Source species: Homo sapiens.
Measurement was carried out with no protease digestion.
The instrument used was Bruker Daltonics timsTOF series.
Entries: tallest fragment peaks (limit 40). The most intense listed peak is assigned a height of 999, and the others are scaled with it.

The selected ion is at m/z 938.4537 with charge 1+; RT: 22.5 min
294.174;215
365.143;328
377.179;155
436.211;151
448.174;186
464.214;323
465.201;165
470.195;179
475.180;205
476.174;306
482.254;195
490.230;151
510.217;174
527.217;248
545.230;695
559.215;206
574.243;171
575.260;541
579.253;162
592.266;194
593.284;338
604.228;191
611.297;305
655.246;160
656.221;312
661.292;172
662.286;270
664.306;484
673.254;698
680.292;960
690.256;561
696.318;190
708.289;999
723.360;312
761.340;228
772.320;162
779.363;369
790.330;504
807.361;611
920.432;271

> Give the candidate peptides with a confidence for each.
1. SQQSGGYVL (prob. 0.99)

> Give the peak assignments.
708.289	b7
680.292	a7
545.230	b6
807.361	b8
790.330	b8-NH3
779.363	a8
365.143	internal SGGY
723.360	y7
920.432	prec-H2O
527.217	b6-H2O
470.195	b5-H2O
377.179	internal GGYV

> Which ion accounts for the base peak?
m/z 708.289 is identified as b7, representing the first 7 residues (SQQSGGY), charge 1+.

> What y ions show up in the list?
y7.

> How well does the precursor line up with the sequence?
Calculated m/z 938.4578 implies an error of -4.4 ppm.

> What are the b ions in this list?
b6, b7 and b8.